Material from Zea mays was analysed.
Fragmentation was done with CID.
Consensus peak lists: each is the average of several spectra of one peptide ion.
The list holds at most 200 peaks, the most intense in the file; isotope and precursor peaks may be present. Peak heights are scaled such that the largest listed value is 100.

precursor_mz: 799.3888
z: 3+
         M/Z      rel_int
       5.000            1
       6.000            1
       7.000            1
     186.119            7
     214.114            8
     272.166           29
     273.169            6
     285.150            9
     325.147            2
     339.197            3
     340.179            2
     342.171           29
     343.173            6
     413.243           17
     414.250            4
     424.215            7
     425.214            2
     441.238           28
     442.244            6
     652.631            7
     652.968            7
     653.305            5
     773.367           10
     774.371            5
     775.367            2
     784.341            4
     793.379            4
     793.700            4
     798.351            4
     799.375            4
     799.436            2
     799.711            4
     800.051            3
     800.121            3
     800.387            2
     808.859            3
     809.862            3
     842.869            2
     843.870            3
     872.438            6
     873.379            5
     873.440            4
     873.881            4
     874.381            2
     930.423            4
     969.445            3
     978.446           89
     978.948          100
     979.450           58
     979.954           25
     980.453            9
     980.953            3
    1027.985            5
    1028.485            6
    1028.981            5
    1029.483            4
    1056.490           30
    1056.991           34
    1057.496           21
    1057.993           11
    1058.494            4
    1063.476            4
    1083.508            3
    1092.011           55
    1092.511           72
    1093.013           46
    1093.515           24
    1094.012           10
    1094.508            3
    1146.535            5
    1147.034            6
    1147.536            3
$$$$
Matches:
1. NVAGVPIEWEEHYVGTEVDPR (fairly high)
Modified residues: none
Formula: C107H158N28O35
Residues whose order the peaks leave open: N1-V2, P6-I7, W9-Y13, G15-D19, P20-R21
Annotated peaks: 186.12 -> a2, 214.11 -> b2, 272.17 -> y2, 273.17 -> y2 iso1, 285.15 -> b3, 325.15 -> b4-NH3, 340.18 -> PIE internal, 342.17 -> b4, 343.17 -> b4 iso1, 413.24 -> a5, 414.25 -> a5 iso1, 424.22 -> b5-NH3, 425.21 -> b5-NH3 iso1, 441.24 -> b5, 442.24 -> b5 iso1, 773.37 -> y7, 774.37 -> y7 iso1, 775.37 -> y7 iso2, 784.34 -> PIEWEE internal, 793.38 -> precursor-H2O+++, 793.70 -> precursor-NH3+++, 799.38 -> precursor+++, 799.71 -> precursor+++ iso1, 800.05 -> precursor+++ iso2, 800.39 -> precursor+++ iso3, 808.86 -> y13++, 872.44 -> y8, 873.38 -> y14++, 873.44 -> y8 iso1, 873.88 -> y14++ iso1, 874.38 -> y14++ iso2, 969.45 -> y16-H2O++, 978.45 -> y16++, 978.95 -> y16++ iso1, 979.45 -> y16++ iso2, 979.95 -> y16++ iso3, 1027.99 -> y17++, 1028.49 -> y17++ iso1, 1028.98 -> y17++ iso2, 1029.48 -> y17++ iso3, 1056.49 -> y18++, 1056.99 -> y18++ iso1, 1057.50 -> y18++ iso2, 1057.99 -> y18++ iso3, 1083.51 -> y19-NH3++, 1092.01 -> y19++, 1092.51 -> y19++ iso1, 1093.01 -> y19++ iso2, 1093.52 -> y19++ iso3